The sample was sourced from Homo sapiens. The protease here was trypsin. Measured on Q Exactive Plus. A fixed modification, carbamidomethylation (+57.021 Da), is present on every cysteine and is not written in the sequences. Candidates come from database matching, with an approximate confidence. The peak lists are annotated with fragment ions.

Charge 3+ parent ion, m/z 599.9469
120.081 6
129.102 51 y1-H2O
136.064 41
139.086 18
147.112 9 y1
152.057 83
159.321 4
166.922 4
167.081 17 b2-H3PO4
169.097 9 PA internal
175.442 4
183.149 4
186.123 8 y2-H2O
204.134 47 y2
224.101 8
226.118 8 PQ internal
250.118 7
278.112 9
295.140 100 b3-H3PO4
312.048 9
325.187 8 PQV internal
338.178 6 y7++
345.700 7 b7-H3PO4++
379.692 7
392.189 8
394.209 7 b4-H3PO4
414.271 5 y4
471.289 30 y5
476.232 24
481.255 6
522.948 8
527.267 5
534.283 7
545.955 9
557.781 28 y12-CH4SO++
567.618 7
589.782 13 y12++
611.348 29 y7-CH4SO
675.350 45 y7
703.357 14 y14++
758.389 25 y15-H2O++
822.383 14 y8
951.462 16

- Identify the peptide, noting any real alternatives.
    S[Phospho]PQVKPASTM[Oxidation]GM[Oxidation]GPLGK, probability 99%

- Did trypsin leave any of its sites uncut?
  Zero.